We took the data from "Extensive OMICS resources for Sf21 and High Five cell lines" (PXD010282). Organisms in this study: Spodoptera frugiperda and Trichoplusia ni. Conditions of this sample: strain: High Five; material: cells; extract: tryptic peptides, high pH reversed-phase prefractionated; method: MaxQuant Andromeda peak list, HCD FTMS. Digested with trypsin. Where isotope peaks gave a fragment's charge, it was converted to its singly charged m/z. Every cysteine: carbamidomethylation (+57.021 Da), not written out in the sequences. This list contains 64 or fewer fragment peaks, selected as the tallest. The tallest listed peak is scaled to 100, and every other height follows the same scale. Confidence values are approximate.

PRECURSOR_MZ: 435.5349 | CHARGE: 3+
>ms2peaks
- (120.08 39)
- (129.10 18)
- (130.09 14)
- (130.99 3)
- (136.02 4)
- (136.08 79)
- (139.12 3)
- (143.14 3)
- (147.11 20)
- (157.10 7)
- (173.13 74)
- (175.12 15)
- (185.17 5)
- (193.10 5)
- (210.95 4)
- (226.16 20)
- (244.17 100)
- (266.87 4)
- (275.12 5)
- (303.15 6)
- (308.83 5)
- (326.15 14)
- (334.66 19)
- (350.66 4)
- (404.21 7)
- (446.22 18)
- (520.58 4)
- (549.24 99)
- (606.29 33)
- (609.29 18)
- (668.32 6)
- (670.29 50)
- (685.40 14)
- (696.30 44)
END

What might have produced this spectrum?
YRNDFYSDPK
Confidence: firm, 99%
Close rivals: none

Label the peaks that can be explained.
y2 244.17 | b4 549.24 | imm(Y) 136.08 | b5 696.30 | imm(F) 120.08 | y1 147.11 | y2-H2O 226.16 | y5 609.29 | y4 446.22 | y1-H2O 129.10 | y1-NH3 130.09 | b2-NH3 303.15 | a5 668.32 | b4++ 275.12